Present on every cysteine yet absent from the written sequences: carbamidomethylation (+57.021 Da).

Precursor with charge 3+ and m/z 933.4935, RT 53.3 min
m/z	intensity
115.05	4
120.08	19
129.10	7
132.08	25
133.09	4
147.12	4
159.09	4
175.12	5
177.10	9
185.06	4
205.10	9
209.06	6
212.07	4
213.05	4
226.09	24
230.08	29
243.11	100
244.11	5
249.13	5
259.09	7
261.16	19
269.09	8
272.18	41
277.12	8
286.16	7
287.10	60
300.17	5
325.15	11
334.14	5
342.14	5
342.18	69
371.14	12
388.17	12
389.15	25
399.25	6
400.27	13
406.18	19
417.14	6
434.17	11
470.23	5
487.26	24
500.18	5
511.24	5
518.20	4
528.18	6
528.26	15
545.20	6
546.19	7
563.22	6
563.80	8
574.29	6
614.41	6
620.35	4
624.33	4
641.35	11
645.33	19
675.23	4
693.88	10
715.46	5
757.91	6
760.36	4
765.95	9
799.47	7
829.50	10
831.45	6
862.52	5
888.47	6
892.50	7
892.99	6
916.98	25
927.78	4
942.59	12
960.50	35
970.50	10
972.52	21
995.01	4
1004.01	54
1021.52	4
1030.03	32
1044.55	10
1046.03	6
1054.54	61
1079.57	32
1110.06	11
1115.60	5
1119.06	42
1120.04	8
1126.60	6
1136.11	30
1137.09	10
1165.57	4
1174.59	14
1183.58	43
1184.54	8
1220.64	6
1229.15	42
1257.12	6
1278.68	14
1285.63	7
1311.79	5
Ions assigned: 175.12: y1 +R, 272.18: y2 +P, 400.27: y3 +K, 614.41: y5 +TL, 715.46: y6 +T, 829.50: y7 +N, 942.59: y8 +L, 1311.79: y11 +QQI, 799.47: y14^2 +GTQ, 892.50: y16^2 +GE, 972.52: y17^2 +C, 1030.03: y18^2 +D, 1079.57: y19^2 +V, 1136.11: y20^2 +L, 1229.15: y21^2 +W, 1278.68: y22^2 +V, 243.11: b2 +NQ, 342.18: b3 +V, 528.26: b4 +W, 641.35: b5 +L, 1021.52: y18-NH3^2, 1220.64: y21-NH3^2, 226.09: b2-NH3, 325.15: b3-NH3, 511.24: b4-NH3, 624.33: b5-NH3, 399.25: int. VWL, 159.09: Imm-W
Shortlist:
  NQVWLVDCGEGTQQQILNTTLKPR (99%)
PTMs: only the fixed ones
Elemental formula: C120H196N36O39S
Calculated mass: 2797.4181 Da
Explained intensity: 38%
Cleavages seen: 16 of 23
Taxon: Carnobacterium divergens
Neutral mass: 2797.459 Da

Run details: Recorded for this sample: material: bacterial cells; medium: meat simulation medium; time: exponential growth phase. The protease here was trypsin. Fragmentation was carried out by HCD, with Q Exactive HF-X as the instrument.